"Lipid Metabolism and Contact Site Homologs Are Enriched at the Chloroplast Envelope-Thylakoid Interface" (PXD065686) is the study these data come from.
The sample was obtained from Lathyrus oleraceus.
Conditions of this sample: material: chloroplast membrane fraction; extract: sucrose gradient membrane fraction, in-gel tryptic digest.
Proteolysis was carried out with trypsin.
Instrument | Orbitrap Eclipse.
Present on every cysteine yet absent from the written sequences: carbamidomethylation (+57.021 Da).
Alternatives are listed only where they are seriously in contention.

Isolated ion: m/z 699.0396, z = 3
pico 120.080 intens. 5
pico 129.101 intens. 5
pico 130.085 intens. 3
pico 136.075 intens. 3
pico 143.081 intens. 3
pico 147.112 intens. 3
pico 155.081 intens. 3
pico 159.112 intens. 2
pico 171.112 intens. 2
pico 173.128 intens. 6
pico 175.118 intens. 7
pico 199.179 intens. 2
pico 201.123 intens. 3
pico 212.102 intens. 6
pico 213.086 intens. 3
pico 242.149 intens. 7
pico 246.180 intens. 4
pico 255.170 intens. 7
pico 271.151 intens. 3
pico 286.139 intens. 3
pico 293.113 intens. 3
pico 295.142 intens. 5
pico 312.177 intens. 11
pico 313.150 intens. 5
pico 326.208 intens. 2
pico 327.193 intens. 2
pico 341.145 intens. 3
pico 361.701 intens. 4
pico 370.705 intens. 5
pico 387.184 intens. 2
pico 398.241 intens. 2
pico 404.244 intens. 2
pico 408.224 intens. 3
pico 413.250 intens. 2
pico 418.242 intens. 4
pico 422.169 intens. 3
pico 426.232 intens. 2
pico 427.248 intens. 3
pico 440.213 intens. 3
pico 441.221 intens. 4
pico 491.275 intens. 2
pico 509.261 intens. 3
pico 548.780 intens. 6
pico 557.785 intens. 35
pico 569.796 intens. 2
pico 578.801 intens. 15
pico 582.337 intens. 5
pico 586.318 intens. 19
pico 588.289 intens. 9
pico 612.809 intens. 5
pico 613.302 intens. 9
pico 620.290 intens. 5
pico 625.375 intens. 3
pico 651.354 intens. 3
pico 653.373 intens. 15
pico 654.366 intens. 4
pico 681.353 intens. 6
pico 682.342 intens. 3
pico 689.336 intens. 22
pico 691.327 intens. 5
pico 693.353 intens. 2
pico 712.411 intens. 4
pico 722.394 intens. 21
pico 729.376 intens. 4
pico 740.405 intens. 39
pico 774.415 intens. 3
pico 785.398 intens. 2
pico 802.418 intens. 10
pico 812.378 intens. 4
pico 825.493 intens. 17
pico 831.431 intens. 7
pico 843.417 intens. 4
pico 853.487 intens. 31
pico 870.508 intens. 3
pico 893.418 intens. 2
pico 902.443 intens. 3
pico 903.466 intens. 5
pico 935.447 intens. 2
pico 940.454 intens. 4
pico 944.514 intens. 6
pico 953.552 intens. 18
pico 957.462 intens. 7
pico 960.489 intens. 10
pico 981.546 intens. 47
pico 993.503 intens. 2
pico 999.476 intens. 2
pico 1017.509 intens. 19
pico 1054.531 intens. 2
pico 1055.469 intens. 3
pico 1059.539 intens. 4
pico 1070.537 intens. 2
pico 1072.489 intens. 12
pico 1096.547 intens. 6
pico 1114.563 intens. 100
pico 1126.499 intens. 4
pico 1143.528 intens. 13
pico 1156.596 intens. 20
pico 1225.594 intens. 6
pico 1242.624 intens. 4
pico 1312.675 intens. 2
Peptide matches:
1. GGRPTLASLQPGGTITFEHR | 0.99
PTMs: none | Monoisotopic mass: 2094.0970 Da | Explained intensity: 68% | Neutral mass: 2094.097 Da
Fragment annotation: 175.118 (y1), 312.177 (y2), 441.221 (y3), 588.289 (y4), 689.336 (y5), 802.418 (y6), 903.466 (y7), 960.489 (y8), 1017.509 (y9), 509.261 (y9²⁺), 1114.563 (y10), 557.785 (y10²⁺), 1242.624 (y11), 271.151 (b3), 582.337 (b6), 653.373 (b7), 327.193 (b7²⁺), 740.405 (b8), 370.705 (b8²⁺), 853.487 (b9), 427.248 (b9²⁺), 981.546 (b10), 491.275 (b10²⁺), 785.398 (y6-NH3), 1096.547 (y10-H2O), 548.780 (y10-H2O²⁺), 1225.594 (y11-NH3), 612.809 (y11-H2O²⁺), 613.302 (y11-NH3²⁺), 722.394 (b8-H2O), 361.701 (b8-H2O²⁺), 418.242 (b9-H2O²⁺), 625.375 (a7), 712.411 (a8), 825.493 (a9), 953.552 (a10), 155.081 (internal PG), 173.128 (internal SL-CO), 201.123 (internal SL), 212.102 (internal PGG), 242.149 (internal LQ), 313.150 (internal PGGT), 426.232 (internal SLQP), 120.080 (imm. F)